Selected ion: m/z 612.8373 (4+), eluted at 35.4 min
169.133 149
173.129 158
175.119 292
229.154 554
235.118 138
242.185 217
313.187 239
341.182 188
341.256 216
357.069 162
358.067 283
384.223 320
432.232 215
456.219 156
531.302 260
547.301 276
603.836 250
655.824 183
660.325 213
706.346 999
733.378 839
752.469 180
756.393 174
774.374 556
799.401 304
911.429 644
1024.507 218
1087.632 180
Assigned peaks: 175.119 y1 +R, 660.325 y6, 774.374 y7 +N, 911.429 y8 +H, 456.219 y8++, 1024.507 y9 +L, 655.824 y12++ +NAT, 706.346 y13++ +T, 799.401 y15++ +SV, 242.185 b2 +LK, 752.469 b8, 313.187 internal-VGGV
Proposed sequence: LKPVTVGGVSVTNATLHNGDEIAR
Confidence: strong
Precursor error: +2.8 ppm; Share of listed intensity explained: 49%; Bond coverage: 10 of 23; Taxon: Caulobacter vibrioides; Neutral mass: 2447.320 Da; Residues whose order the peaks leave open: L1-K2, P3-G8, S10-V11, N13-T15, G19-A23

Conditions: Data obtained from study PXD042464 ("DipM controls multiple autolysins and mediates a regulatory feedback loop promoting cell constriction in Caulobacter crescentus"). The analysed material came from Caulobacter vibrioides. Experimental condition: strain: NA1000 derivative; material: cells; extract: anti-FLAG co-immunoprecipitation after formaldehyde crosslinking. Digestion protease: trypsin. Fragmentation was carried out by HCD, with Q Exactive Plus as the instrument.